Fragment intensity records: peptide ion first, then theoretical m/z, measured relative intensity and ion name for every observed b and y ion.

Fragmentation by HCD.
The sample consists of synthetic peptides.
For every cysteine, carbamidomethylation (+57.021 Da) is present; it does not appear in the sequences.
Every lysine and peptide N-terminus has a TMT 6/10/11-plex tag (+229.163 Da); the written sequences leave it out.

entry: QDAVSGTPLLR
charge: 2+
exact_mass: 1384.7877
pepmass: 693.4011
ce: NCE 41
mass_to_charge: [175.119, 288.203, 358.229, 473.256, 498.340, 544.293, 599.388, 643.361, 656.409, 730.393, 743.441, 787.415, 842.509, 888.462, 913.547, 1028.573, 1098.599, 1211.683]
h: [100, 9, 35, 82, 22, 56, 2, 43, 10, 16, 14, 28, 9, 33, 39, 17, 4, 8]
label: ["y1", "y2", "b1", "b2", "y4", "b3", "y5", "b4", "y6", "b5", "y7", "b6", "y8", "b7", "y9", "y10", "b9", "b10"]

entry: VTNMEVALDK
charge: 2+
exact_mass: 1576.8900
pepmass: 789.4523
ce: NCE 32
mass_to_charge: [329.239, 376.276, 430.286, 491.303, 544.329, 604.387, 675.424, 774.492, 804.412, 903.481, 974.518, 1034.575, 1087.602, 1148.618, 1202.629, 1249.666]
h: [52, 100, 19, 23, 23, 21, 36, 26, 49, 42, 30, 12, 16, 15, 51, 46]
label: ["b1", "y1", "b2", "y2", "b3", "y3", "y4", "y5", "b5", "b6", "b7", "y7", "b8", "y8", "b9", "y9"]

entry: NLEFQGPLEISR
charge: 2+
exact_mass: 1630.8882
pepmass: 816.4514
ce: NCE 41
mass_to_charge: [175.119, 262.151, 344.213, 375.235, 457.297, 504.278, 586.340, 617.362, 714.414, 733.408, 771.436, 861.467, 899.495, 918.488, 1015.541, 1046.563, 1128.625, 1175.605, 1257.668, 1288.690]
h: [54, 16, 100, 33, 38, 7, 92, 3, 13, 32, 24, 27, 8, 48, 2, 23, 4, 10, 3, 6]
label: ["y1", "y2", "b1", "y3", "b2", "y4", "b3", "y5", "y6", "b4", "y7", "b5", "y8", "b6", "b7", "y9", "b8", "y10", "b9", "y11"]

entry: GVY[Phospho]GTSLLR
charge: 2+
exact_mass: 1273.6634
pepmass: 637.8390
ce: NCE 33
mass_to_charge: [175.119, 287.192, 288.203, 386.260, 401.287, 488.319, 494.747, 646.388, 686.311, 787.359, 874.391, 889.418, 987.475, 988.486, 1100.559]
h: [100, 19, 19, 14, 11, 9, 2, 6, 4, 6, 12, 7, 16, 12, 23]
label: ["y1", "b1", "y2", "b2", "y3", "y4", "y8 2+", "y6", "b4", "b5", "b6", "y7", "b7", "y8", "b8"]

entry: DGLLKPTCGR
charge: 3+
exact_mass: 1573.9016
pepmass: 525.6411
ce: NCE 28
mass_to_charge: [175.119, 232.140, 295.639, 345.197, 392.171, 402.219, 474.268, 493.326, 515.303, 530.810, 587.352, 590.271, 592.376, 615.863, 628.387, 672.391, 700.902, 947.529, 985.645, 1060.614]
h: [28, 7, 3, 31, 4, 19, 9, 100, 36, 8, 3, 50, 8, 54, 21, 7, 24, 4, 2, 5]
label: ["y1", "y2", "y5 2+", "b1", "y3", "b2", "y6 2+", "b5 2+", "b3", "y7 2+", "y8 2+", "y5", "b7 2+", "y9 2+", "b4", "b8 2+", "b9 2+", "y6", "b5", "y7"]